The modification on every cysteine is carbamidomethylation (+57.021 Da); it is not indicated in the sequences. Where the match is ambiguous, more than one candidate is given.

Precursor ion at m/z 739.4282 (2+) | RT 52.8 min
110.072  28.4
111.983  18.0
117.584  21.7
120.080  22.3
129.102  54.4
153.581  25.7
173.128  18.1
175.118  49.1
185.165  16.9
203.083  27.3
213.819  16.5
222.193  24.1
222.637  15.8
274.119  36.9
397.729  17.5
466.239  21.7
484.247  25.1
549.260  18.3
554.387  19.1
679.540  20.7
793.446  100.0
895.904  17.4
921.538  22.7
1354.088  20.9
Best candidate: MAALGIKPVLPPDR
Reliability: high
Theoretical neutral mass: 1476.8487 Da | Error: -4.6 ppm | Explained intensity: 43% | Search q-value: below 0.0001 | Source protein: 2-aminoethylphosphonate--pyruvate transaminase (phnW, A0A0K2G858) | Neutral mass: 1476.842 Da
Annotation:
110.072  28.4 [?]
111.983  18.0 [?]
117.584  21.7 [?]
120.080  22.3 [?]
129.102  54.4 [?]
153.581  25.7 [?]
173.128  18.1 [?]
175.118  49.1 [y1]
185.165  16.9 [?]
203.083  27.3 [b2]
213.819  16.5 [?]
222.193  24.1 [?]
222.637  15.8 [?]
274.119  36.9 [b3]
397.729  17.5 [?]
466.239  21.7 [y4-H2O]
484.247  25.1 [y4]
549.260  18.3 [?]
554.387  19.1 [?]
679.540  20.7 [?]
793.446  100.0 [y7]
895.904  17.4 [?]
921.538  22.7 [y8]
1354.088  20.9 [?]

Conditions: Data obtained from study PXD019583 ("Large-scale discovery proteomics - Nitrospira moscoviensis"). Organism of origin: Nitrospira moscoviensis. Sample details: run type: fraction series; strain: M-1; genome: NZ_CP011801.1; material: cells; medium: NOB mineral salts medium with nitrite; setting: membrane bioreactor, steady state; extract: soluble protein fraction, high pH reversed-phase fractionated; fraction: high pH fraction 8. The digesting enzyme was trypsin. Spectra were acquired on Q Exactive.